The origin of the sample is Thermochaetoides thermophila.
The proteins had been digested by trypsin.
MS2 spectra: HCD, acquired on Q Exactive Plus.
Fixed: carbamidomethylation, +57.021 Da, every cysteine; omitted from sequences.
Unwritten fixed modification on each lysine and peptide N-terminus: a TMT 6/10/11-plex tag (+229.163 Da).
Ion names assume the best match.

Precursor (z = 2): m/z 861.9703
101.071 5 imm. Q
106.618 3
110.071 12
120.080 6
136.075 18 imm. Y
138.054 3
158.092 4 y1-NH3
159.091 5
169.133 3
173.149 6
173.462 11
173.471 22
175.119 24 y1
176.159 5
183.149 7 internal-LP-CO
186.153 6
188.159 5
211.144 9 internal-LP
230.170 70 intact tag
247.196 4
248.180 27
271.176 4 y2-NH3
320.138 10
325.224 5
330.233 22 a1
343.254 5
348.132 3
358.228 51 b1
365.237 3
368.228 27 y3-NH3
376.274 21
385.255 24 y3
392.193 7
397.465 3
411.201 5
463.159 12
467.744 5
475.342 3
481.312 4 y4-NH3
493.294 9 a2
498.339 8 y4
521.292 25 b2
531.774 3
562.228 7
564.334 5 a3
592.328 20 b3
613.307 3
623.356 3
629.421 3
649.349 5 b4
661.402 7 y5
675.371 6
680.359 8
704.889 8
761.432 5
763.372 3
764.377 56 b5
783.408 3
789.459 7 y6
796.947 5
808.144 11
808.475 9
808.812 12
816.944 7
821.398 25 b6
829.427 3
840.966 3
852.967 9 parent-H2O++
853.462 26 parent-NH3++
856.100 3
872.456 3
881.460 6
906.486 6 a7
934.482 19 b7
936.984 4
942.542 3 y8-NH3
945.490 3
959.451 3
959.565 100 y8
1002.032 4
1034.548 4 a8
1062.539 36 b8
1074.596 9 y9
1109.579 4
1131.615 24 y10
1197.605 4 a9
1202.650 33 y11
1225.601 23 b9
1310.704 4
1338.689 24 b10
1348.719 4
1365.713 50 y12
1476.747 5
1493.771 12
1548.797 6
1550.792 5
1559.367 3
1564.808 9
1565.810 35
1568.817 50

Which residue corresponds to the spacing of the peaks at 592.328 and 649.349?
Delta = 57.021; match: glycine (G) (residue mass 57.021).

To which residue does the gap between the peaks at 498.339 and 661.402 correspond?
Delta = 163.063; match: tyrosine (Y) (residue mass 163.063).

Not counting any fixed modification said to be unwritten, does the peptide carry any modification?
No reportable modification.

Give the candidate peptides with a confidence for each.
QYAGDGLQYLPLR
Est. probability: 99%
Next best: none close

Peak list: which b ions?
b1, b2, b3, b4, b5, b6, b7, b8, b9 and b10.